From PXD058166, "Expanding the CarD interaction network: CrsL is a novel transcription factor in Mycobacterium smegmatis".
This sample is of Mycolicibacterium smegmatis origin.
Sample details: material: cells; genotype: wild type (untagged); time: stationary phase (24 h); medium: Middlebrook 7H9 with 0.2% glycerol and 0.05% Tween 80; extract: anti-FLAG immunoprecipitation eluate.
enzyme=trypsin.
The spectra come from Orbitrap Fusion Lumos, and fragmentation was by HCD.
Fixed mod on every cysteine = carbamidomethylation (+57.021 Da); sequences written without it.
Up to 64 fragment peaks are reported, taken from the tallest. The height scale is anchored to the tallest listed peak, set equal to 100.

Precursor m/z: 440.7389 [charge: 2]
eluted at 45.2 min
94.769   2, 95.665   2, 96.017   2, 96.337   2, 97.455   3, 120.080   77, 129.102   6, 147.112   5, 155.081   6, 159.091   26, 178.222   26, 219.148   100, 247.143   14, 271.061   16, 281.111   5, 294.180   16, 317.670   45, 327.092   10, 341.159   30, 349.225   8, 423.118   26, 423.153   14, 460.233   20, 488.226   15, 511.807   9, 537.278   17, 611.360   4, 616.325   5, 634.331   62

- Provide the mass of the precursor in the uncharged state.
  879.463 Da, i.e. (m/z − 1.00728) × 2.

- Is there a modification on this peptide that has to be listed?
  No, there is none to report.

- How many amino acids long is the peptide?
  7 amino acid residues.

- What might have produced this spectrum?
  FVPGWFK (0.95)

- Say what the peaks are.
  219.148 -> a2, 120.080 -> immonium F, 634.331 -> y5, 317.670 -> y5²⁺, 341.159 -> int PGW, 159.091 -> immonium W, 537.278 -> y4, 294.180 -> y2, 488.226 -> int PGWF, 247.143 -> b2, 155.081 -> int PG, 129.102 -> y1-H2O, 147.112 -> y1

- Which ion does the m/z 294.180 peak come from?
  For m/z 294.180, the assignment is y2: the last 2 residues (FK), charge 1+.

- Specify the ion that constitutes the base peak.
  The identity of the m/z 219.148 peak is a2: the first 2 residues (FV), charge 1+, minus CO.